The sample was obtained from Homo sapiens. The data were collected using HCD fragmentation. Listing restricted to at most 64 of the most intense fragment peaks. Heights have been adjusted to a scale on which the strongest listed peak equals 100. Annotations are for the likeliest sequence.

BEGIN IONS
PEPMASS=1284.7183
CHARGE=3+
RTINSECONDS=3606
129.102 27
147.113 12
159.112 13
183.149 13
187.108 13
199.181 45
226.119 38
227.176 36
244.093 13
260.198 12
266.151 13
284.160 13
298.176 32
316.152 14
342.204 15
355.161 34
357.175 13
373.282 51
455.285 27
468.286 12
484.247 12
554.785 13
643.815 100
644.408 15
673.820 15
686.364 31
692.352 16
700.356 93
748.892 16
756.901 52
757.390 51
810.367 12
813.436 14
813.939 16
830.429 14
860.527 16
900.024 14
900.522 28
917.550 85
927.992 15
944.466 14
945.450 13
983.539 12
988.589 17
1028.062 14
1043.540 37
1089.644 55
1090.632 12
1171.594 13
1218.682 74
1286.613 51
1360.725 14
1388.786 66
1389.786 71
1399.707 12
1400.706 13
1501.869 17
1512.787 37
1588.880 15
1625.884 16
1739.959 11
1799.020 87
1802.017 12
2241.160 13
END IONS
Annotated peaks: 147.113 y1, 260.198 y2, 373.282 y3, 860.527 y8, 917.550 y9, 988.589 y10, 1089.644 y11, 1218.682 y12, 1388.786 y14, 1501.869 y15, 1588.880 y16, 1799.020 y18, 900.024 y18^2, 227.176 b2, 830.429 b8, 944.466 b9, 1043.540 b10, 1171.594 b11, 1286.613 b12, 643.815 b12^2, 1399.707 b13, 700.356 b13^2, 1512.787 b14, 756.901 b14^2, 1625.884 b15, 813.436 b15^2, 129.102 y1-H2O, 900.522 y9-NH3, 199.181 a2, 244.093 int EN, 298.176 int VTP, 316.152 int DVT, 342.204 int DLL, 357.175 int QDL, 455.285 int DLLL, 468.286 int PLSLG, 813.939 b15^2 M+1, 1389.786 y14 M+1, 1400.706 b13 M+1
Assignment: ILSGDKSENVQDLLLLDVTPLSLGIETAGGVMTVLIK
ID confidence: confident, 99%
Close rivals: none
Monoisotopic mass: 3851.1217 Da
Share of listed intensity explained: 76%
Species: Homo sapiens